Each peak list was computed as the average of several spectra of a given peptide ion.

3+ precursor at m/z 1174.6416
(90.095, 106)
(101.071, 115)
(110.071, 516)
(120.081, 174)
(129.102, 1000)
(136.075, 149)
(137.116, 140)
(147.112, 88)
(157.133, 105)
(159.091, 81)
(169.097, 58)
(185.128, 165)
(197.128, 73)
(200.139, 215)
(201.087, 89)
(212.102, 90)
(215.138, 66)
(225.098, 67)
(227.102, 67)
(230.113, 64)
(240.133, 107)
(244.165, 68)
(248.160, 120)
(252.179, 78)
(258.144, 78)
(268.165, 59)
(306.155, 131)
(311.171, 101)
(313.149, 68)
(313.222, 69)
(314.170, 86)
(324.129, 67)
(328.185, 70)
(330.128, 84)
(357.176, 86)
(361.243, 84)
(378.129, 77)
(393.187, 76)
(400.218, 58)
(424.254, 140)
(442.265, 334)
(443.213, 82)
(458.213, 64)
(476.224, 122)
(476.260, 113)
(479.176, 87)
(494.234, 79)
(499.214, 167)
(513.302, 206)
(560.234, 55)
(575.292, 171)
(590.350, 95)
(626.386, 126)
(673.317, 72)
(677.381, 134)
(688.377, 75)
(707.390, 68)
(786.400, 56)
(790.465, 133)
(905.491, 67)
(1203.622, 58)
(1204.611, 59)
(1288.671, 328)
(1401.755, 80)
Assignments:
147.112 → y1 +K
248.160 → y2 +T
361.243 → y3 +L
590.350 → y5 +TQ
677.381 → y6 +S
790.465 → y7 +L
905.491 → y8 +D
1288.671 → y12
1401.755 → y13 +L
185.128 → b2 +IA
313.222 → b3 +K
442.265 → b4 +E
513.302 → b5 +A
626.386 → b6 +L
1203.622 → b11
129.102 → y1-18
424.254 → b4-18
157.133 → a2
268.165 → VPA internal
306.155 → PAH internal
313.149 → PNT internal
314.170 → EAL internal
328.185 → DVL internal
330.128 → DDV internal
378.129 → FDD internal
393.187 → PAHS internal
400.218 → AKEA internal
443.213 → DDVL internal
479.176 → TFDD internal
494.234 → PAHST internal
499.214 → PNTAD internal
101.071 → imm Q
110.071 → imm H
120.081 → imm F
1204.611 → b11 iso1
Ranked matches:
  IAKEALTFDDVLLVPAHSTVLPNTADLSTQLTK - probable, 90%
Modified residues: none
Formula: C158H261N39O51
Matched intensity: 67%
Bond coverage: 15 of 32
Species: Escherichia coli
Order not shown by the fragments: I1-A2, T7-V11, L12-V20, P22-A25, T29-Q30

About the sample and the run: Taxonomy: Escherichia coli. Ions fragmented via HCD.